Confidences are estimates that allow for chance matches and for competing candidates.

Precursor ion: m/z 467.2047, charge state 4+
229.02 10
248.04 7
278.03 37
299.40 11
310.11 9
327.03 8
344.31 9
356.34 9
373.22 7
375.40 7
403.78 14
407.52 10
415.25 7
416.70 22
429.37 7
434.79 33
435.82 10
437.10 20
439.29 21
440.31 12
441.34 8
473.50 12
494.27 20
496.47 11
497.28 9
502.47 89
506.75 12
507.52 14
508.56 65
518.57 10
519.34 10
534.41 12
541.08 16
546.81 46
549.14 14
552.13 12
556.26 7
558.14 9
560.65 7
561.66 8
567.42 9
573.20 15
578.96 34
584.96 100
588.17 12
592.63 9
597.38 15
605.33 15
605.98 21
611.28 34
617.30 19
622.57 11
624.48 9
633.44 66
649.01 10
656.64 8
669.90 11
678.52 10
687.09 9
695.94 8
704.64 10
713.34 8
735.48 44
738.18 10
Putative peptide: NNDEKYNHIDESEMK
How sure: confident
Molecular formula: C76H116N22O31S
Theoretical neutral mass: 1864.7898 Da
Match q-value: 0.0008
Source protein: Heat shock protein 105 kDa (HSPH1, Q0IIM3)
Location: 736-750
Organism: Bos taurus
Neutral mass: 1864.790 Da
Residues the ladder does not order: D3-K5, Y6-I9, S12-E13, M14-K15
Ion assignments:
229.02 10 b2
248.04 7 ?
278.03 37 y2
299.40 11 ?
310.11 9 ?
327.03 8 b3-NH3
344.31 9 ?
356.34 9 ?
373.22 7 ?
375.40 7 ?
403.78 14 ?
407.52 10 ?
415.25 7 ?
416.70 22 ?
429.37 7 ?
434.79 33 ?
435.82 10 ?
437.10 20 ?
439.29 21 ?
440.31 12 ?
441.34 8 ?
473.50 12 ?
494.27 20 y4
496.47 11 ?
497.28 9 ?
502.47 89 ?
506.75 12 ?
507.52 14 ?
508.56 65 b8(2+) or y12(3+)
518.57 10 ?
519.34 10 ?
534.41 12 ?
541.08 16 ?
546.81 46 y13(3+)
549.14 14 ?
552.13 12 ?
556.26 7 ?
558.14 9 ?
560.65 7 ?
561.66 8 ?
567.42 9 ?
573.20 15 ?
578.96 34 ?
584.96 100 y14(3+)
588.17 12 ?
592.63 9 ?
597.38 15 ?
605.33 15 ?
605.98 21 ?
611.28 34 ?
617.30 19 ?
622.57 11 b10(2+)
624.48 9 ?
633.44 66 y10(2+)
649.01 10 ?
656.64 8 ?
669.90 11 ?
678.52 10 ?
687.09 9 b11(2+)
695.94 8 ?
704.64 10 ?
713.34 8 ?
735.48 44 ?
738.18 10 y6

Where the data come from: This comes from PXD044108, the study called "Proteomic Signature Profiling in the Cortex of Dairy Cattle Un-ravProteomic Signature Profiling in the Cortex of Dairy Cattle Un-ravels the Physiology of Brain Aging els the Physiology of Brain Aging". The sample originates from Bos taurus. Conditions of this sample: material: brain cortex; health: healthy; treatment: adult (7-12 years). The proteins were cleaved with trypsin. Instrument used: LTQ Orbitrap. Fragmentation used: CID. Fragments were measured at unit resolution, so match them within 0.5 m/z.